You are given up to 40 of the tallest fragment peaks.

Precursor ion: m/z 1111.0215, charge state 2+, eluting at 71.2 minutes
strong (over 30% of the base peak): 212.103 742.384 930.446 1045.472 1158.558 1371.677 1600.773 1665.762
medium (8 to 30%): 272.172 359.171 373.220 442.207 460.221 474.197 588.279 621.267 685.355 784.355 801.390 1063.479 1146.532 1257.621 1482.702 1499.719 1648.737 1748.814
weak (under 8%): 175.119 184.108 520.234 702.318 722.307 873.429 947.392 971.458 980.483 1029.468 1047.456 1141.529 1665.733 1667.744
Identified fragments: 175.12 y1, 184.11 int. PN-CO, 212.10 int. PN, 272.17 y2, 359.17 int. PNF, 373.22 y3, 460.22 int. PNFT, 474.20 b4, 588.28 int. PNFTQ, 621.27 b5, 702.32 int. PNFTQN, 722.31 b6, 742.38 y7, 873.43 y8, 930.45 y9, 947.39 b8-NH3, 971.46 y18-NH3++, 1045.47 y10, 1063.48 b9, 1141.53 y11-NH3, 1158.56 y11, 1257.62 y12, 1371.68 y13, 1482.70 y14-NH3, 1499.72 y14, 1600.77 y15
Assignment: FDPNFTQNVIDGMGPNTTPR
Reliability: almost certain
Monoisotopic mass: 2220.0270 Da | Mass error: +0.7 ppm | Protein match: Catechol dioxygenase (SMACR_00655, A0A8S8ZV27) | Protein positions: 6-25 | Organism: Sordaria macrospora | Measured neutral mass: 2220.028 Da | Order taken from the database: F1-N4, G14-T17

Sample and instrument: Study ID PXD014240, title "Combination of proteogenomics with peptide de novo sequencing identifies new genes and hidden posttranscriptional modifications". Derived from Sordaria macrospora. Experimental condition: strain: R19027 (wild type); genotype: wild type; genome: PRJNA391581; material: mycelium; time: 7 days; medium: BMM liquid medium; method: trypsin digestion, pH 8. Proteolytic enzyme: trypsin.